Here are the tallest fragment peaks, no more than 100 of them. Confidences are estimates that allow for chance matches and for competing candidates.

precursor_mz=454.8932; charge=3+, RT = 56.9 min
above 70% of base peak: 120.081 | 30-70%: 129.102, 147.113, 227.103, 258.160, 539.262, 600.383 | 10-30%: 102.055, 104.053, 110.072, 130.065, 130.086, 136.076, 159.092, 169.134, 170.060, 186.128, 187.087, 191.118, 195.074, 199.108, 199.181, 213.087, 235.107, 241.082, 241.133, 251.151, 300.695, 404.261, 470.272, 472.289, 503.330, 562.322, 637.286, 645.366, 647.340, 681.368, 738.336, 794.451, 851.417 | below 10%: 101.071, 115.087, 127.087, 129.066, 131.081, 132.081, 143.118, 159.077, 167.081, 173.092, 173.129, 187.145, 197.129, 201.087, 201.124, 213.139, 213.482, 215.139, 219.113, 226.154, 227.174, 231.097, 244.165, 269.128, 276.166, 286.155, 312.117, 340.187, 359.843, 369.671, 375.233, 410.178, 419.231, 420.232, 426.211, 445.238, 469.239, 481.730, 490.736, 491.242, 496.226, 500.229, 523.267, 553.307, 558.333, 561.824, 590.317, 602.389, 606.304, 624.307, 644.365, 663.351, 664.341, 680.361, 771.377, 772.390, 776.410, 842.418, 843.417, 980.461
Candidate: WVPEITHH[+15.9949]CPK
Reliability: moderate, 70%
Annotated peaks:
imm. E: 102.055
imm. H: 110.072
y1-H2O: 129.102
y1-NH3: 130.086
y1: 147.113
imm. W: 159.092
y2-H2O: 226.154
y2: 244.165
a2: 258.160
b2: 286.155
internal PEI: 340.187
y9+++: 359.843
y6++: 369.671
y7++: 426.211
y8-H2O++: 481.730
y8++: 490.736
y8++ isotope: 491.242
y4: 500.229
y9++: 539.262
y5: 637.286
y6: 738.336
y7: 851.417
y8: 980.461

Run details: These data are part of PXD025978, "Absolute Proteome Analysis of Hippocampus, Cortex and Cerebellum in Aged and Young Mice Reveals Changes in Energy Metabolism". The sample derives from Mus musculus. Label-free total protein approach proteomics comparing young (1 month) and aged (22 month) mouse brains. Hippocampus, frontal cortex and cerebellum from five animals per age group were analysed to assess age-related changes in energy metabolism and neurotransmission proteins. Sample details: strain: C57BL/10J; extract: SDS lysate, MED FASP LysC and trypsin digest. The proteins had been digested by trypsin. MS2 spectra: HCD, acquired on Q Exactive HF.